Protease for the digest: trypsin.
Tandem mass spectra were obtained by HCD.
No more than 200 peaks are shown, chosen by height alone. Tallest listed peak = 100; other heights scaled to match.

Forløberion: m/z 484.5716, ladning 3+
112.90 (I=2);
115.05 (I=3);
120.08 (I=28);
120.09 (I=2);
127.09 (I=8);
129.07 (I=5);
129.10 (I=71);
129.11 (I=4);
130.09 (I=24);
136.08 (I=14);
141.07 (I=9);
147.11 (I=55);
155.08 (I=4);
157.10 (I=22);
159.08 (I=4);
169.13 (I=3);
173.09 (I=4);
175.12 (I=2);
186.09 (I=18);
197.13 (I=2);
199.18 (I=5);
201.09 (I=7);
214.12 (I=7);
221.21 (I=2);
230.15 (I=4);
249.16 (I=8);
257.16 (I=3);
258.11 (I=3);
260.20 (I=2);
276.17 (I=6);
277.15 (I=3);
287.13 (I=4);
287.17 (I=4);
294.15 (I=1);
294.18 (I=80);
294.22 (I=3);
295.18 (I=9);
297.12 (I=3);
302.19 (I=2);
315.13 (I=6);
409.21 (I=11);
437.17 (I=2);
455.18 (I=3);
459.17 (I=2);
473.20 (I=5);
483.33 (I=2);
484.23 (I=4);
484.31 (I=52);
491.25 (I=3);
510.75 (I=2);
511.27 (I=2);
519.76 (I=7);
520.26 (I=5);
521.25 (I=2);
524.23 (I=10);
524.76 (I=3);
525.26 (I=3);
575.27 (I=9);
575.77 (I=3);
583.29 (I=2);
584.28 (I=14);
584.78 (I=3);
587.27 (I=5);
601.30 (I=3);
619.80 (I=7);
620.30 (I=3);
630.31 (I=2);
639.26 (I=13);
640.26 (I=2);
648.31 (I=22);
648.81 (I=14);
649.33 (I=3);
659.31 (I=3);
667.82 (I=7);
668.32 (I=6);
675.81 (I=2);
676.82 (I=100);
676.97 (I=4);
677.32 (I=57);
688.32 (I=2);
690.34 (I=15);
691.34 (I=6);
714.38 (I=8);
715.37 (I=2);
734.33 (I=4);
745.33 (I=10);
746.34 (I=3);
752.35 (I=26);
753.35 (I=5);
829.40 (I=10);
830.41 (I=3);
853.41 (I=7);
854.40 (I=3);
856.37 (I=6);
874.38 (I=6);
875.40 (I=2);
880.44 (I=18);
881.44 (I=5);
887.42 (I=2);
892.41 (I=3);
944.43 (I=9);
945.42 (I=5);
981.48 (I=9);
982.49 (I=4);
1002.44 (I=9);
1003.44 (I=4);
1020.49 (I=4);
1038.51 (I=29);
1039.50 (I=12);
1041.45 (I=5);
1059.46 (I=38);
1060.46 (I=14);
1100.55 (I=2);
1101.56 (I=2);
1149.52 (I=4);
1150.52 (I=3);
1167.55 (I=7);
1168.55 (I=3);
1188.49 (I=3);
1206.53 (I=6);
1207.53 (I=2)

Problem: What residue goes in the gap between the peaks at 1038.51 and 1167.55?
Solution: The observed gap, 129.04, agrees with the residue mass of glutamate (E), 129.04.

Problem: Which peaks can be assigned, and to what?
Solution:
147.11 → y1 +K
294.18 → y2 +F
409.21 → y3 +D
524.23 → y4 +D
639.26 → y5 +D
752.35 → y6 +L
880.44 → y7 +K
981.48 → y8 +T
491.25 → y8^2+
1038.51 → y9 +G
519.76 → y9^2+
1167.55 → y10 +E
584.28 → y10^2+
619.80 → y11^2+ +A
648.31 → y12^2+ +G
676.82 → y13^2+ +G
157.10 → b2 +VG
214.12 → b3 +G
130.09 → y1-17
276.17 → y2-18
277.15 → y2-17
734.33 → y6-18
1020.49 → y9-18
510.75 → y9-18^2+
575.27 → y10-18^2+
667.82 → y13-18^2+
129.10 → a2
115.05 → int. GG
129.07 → int. GA
141.07 → int. GT-18
159.08 → int. GT
173.09 → int. AE-28
186.09 → int. GGA
201.09 → int. AE
230.15 → int. TK
258.11 → int. GAE
287.17 → int. GTK
315.13 → int. GGAE
459.17 → int. LDDD
120.08 → Imm-F
295.18 → y2 iso1
520.26 → y9^2+ iso1
575.77 → y10-18^2+ iso1
584.78 → y10^2+ iso1
620.30 → y11^2+ iso1
640.26 → y5 iso1
648.81 → y12^2+ iso1
668.32 → y13-18^2+ iso1
677.32 → y13^2+ iso1
753.35 → y6 iso1
881.44 → y7 iso1
982.49 → y8 iso1
1168.55 → y10 iso1

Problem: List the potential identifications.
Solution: VGGAEGTKLDDDFK
ID confidence: 99%
Lower-ranked matches: n/a

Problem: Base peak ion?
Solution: Peak at m/z 676.82, assigned y13^2+: the last 13 residues (GGAEGTKLDDDFK), charge 2+.